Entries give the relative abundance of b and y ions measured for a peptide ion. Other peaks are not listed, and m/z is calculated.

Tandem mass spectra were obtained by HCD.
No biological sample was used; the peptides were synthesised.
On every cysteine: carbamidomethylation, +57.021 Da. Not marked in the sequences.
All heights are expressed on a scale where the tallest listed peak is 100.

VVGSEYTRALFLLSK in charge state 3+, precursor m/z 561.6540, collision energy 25
199.144   10 b_2
234.145   1 y_2
670.882   1 y_11++
714.398   3 y_12++
742.909   100 y_13++
792.443   16 y_14++

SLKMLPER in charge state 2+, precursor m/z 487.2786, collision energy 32
175.119   18 y_1
201.123   10 b_2
304.162   1 y_2
329.218   3 b_3
387.221   49 y_6++
401.214   34 y_3
443.763   4 y_7++
460.259   12 b_4
514.298   44 y_4
573.343   5 b_5
645.339   100 y_5
773.434   46 y_6

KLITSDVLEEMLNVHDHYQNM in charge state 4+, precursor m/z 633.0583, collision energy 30
150.058   14 y_1
242.186   4 b_2
264.101   17 y_2
329.692   2 b_6++
355.270   13 b_3
379.226   1 b_7++
392.160   6 y_3
456.318   5 b_4
500.290   1 b_9++
543.350   4 b_5
555.223   3 y_4
579.243   3 y_9++
635.785   10 y_10++
658.377   82 b_6
692.282   13 y_5
701.306   12 y_11++
757.445   100 b_7
765.827   15 y_12++
807.309   5 y_6
830.348   21 y_13++
870.529   17 b_8
886.890   5 y_14++
944.368   11 y_7
999.572   4 b_9
1043.436   5 y_8
1128.615   2 b_10
1157.479   9 y_9
1270.563   4 y_10

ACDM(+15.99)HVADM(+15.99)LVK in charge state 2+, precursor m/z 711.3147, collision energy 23
147.113   63 y_1
232.075   23 b_2
246.181   28 y_2
347.102   24 b_3
494.137   21 b_4
506.301   55 y_4
532.186   44 b_9++
538.267   57 y_9++
588.728   52 b_10++
595.781   61 y_10++
621.328   24 y_5
631.196   37 b_5
638.262   35 b_11++
675.796   32 y_11++
692.365   100 y_6
730.265   68 b_6
791.433   41 y_7
801.302   21 b_7
916.329   59 b_8
928.492   41 y_8
1176.448   29 b_10
1190.554   17 y_10
1275.517   50 b_11

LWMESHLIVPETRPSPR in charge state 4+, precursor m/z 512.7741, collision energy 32
175.119   6 y_1
272.172   21 y_2
300.171   14 b_2
313.838   1 y_8+++
357.206   38 y_6++
456.257   5 y_4
467.937   16 y_12+++
470.254   21 y_8++
496.948   23 y_13+++
519.788   22 y_9++
539.962   13 y_14+++
576.330   55 y_10++
583.642   100 y_15+++
632.872   43 y_11++
645.668   42 y_16+++
701.402   13 y_12++
744.918   16 y_13++
784.345   2 b_6
809.439   14 y_14++
874.959   2 y_15++
897.429   2 b_7
939.501   1 y_8

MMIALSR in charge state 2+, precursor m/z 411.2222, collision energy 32
175.119   12 y_1
262.151   5 y_2
263.088   22 b_2
375.235   15 y_3
376.172   2 b_3
446.272   61 y_4
559.356   100 y_5
690.397   40 y_6

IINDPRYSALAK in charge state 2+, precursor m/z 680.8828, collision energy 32
147.113   38 y_1
218.150   37 y_2
227.175   21 b_2
331.234   7 y_3
341.218   3 b_3
402.271   2 y_4
453.264   75 y_8++
456.245   10 b_4
489.303   2 y_5
515.769   3 b_9++
567.799   5 y_10++
572.311   2 b_10++
624.341   14 y_11++
652.366   2 y_6
709.399   2 b_6
905.520   100 y_8
959.495   5 b_8
1020.547   2 y_9
1030.532   37 b_9
1134.590   17 y_10
1143.616   22 b_10
1214.653   13 b_11
1247.674   4 y_11

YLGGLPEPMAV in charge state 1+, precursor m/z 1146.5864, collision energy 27
277.155   3 b_2
320.164   2 y_3
391.198   14 b_4
417.217   93 y_4
504.282   18 b_5
546.259   2 y_5
601.334   4 b_6
643.312   100 y_6
730.377   22 b_7
756.396   6 y_7
870.439   3 y_9
958.470   7 b_9
1029.507   8 b_10

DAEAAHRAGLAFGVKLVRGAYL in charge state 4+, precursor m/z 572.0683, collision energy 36
132.102   44 y_1
187.071   100 b_2
251.121   3 b_7+++
295.165   13 y_2
316.114   33 b_3
339.700   2 y_6++
376.178   5 b_7++
387.151   8 b_4
396.242   2 y_7++
411.696   1 b_8++
440.207   6 b_9++
458.188   2 b_5
460.290   23 y_8++
496.749   8 b_10++
509.824   3 y_9++
512.308   2 y_15+++
532.268   19 b_11++
538.335   6 y_10++
564.342   6 y_16+++
579.325   6 y_5
605.802   4 b_12++
610.028   19 y_17+++
611.869   7 y_11++
633.707   33 y_18+++
634.313   12 b_13++
640.690   1 b_19+++
647.388   8 y_12++
657.386   81 y_19+++
664.369   5 b_20+++
678.393   23 y_6
683.847   5 b_14++
700.401   81 y_20+++
718.724   6 b_21+++
724.080   7 y_21+++
767.959   3 y_15++
791.477   32 y_7
914.539   1 y_17++
919.572   15 y_8
985.576   1 y_19++
996.050   2 b_20++
1018.641   1 y_9
1075.662   2 y_10

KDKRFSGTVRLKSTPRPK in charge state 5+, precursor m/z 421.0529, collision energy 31
147.113   31 y_1
244.129   7 b_2
244.166   100 y_2
249.163   13 y_4++
372.224   1 b_3
400.267   5 y_3
430.254   6 b_11+++
472.953   3 b_12+++
497.319   59 y_4
510.285   3 b_9++
525.311   5 y_14+++
528.325   2 b_4
577.344   17 y_15+++
591.378   2 y_10++
598.367   58 y_5
641.901   2 y_11++
644.878   7 b_11++
670.412   7 y_12++
685.399   6 y_6
713.928   2 y_13++

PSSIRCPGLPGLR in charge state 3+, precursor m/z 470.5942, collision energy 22
175.119   3 y_1
185.092   11 b_2
221.642   19 y_4++
345.224   2 y_3
351.174   3 b_6++
428.211   11 b_8++
442.277   47 y_4
484.753   23 b_9++
513.287   5 y_9++
569.829   6 y_10++
612.383   2 y_6
613.345   63 y_11++
656.861   100 y_12++
709.436   3 y_7
855.414   5 b_8
968.498   8 b_9